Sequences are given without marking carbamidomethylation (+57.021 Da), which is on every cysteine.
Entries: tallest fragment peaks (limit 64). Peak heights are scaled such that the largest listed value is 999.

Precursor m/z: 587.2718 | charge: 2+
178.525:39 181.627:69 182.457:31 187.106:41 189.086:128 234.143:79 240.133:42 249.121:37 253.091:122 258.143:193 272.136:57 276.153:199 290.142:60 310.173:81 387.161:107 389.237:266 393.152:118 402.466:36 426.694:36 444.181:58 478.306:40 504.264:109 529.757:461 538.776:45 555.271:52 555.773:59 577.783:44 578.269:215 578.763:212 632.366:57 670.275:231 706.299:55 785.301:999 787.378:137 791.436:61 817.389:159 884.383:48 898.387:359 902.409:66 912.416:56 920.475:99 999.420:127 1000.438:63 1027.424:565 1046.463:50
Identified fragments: 276.153 [y2 +EK] | 389.237 [y3 +L] | 504.264 [y4 +D] | 787.378 [y7 +GPE] | 902.409 [y8 +D] | 529.757 [y9(2+) +R] | 272.136 [b2 +DR] | 387.161 [b3 +D] | 444.181 [b4 +G] | 670.275 [b6 +PE] | 785.301 [b7 +D] | 393.152 [b7(2+)] | 898.387 [b8 +L] | 1027.424 [b9 +E] | 258.143 [y2-18] | 578.269 [prec-18(2+)]
Peptide candidates:
1) DRDGPEDLEK (0.99)
PTMs: none
Formula: C47H76N14O21
Monoisotopic mass: 1172.5309 Da
Share of listed intensity explained: 67%
Cleavages seen: 8 of 9
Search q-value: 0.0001
Organism: Saccharomyces cerevisiae
Observed mass: 1172.529 Da
Residues the ladder does not order: P5-E6

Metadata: Species: Saccharomyces cerevisiae. Recorded for this sample: strain: BY4741; material: isolated vacuoles; genotype: vps35 deletion; time: stationary phase. The enzyme used for digestion was trypsin. Acquired on Orbitrap Eclipse with HCD.